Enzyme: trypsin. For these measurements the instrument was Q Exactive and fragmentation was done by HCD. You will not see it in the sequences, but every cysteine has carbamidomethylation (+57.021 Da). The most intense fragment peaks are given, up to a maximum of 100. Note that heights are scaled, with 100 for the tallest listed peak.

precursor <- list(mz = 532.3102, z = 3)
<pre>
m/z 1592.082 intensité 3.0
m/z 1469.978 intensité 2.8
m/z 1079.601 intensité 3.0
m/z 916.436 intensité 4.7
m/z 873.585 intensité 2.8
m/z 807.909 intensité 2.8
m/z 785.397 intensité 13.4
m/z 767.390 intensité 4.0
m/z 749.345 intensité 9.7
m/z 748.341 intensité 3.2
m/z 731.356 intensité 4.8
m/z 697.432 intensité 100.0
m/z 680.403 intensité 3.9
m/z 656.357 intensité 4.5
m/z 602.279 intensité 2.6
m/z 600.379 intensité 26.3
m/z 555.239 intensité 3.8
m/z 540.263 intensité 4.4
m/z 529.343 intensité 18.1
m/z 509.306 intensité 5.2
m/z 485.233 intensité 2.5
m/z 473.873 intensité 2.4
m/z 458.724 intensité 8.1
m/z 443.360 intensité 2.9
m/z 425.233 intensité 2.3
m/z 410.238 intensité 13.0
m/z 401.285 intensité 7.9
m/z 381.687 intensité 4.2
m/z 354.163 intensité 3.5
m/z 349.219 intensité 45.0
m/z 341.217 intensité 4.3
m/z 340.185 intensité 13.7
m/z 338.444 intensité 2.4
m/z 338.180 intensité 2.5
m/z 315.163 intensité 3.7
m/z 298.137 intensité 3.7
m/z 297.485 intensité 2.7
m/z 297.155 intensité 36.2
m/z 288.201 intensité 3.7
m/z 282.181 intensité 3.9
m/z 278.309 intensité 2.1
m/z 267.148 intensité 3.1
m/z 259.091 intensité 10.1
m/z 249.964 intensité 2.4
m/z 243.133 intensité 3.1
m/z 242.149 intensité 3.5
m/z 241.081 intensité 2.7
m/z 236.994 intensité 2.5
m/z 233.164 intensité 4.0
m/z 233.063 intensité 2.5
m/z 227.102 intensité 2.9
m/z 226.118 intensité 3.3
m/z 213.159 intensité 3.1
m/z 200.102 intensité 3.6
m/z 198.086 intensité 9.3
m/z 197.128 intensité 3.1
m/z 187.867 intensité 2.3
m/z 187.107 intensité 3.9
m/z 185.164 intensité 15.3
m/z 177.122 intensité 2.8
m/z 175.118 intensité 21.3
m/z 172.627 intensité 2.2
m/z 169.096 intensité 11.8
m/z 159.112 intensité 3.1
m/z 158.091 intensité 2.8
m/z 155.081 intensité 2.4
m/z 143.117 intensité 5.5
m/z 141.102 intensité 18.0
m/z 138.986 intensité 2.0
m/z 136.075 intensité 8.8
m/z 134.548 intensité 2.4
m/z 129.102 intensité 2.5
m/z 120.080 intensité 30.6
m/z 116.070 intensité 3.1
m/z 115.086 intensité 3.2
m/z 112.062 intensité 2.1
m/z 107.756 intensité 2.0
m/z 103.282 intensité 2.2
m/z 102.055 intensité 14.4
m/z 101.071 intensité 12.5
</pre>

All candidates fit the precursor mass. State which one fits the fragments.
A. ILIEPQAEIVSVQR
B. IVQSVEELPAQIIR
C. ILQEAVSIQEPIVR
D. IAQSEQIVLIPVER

B, IVQSVEELPAQIIR. Matching b and y ions: 1 for A, 11 for B, 1 for C and 1 for D.

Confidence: 99%
Marked peaks: immonium Q = 101.071, immonium E = 102.055, internal PA-CO = 141.102, y1-NH3 = 158.091, internal SV-CO = 159.112, internal PA = 169.096, y1 = 175.118, a2 = 185.164, internal SV = 187.107, internal AQ = 200.102, b2 = 213.159, internal EE-H2O = 241.081, internal QI = 242.149, internal EL = 243.133, internal EE = 259.091, internal LPA = 282.181, y2 = 288.201, internal PAQ = 297.155, internal VQS = 315.163, internal ELP = 340.185, b3 = 341.217, y6++ = 349.219, y3 = 401.285, b4-H2O = 410.238, b5-H2O = 509.306, y4 = 529.343, y5 = 600.379, b6 = 656.357, y6-NH3 = 680.403, y6 = 697.432, b7-H2O = 767.390, b7 = 785.397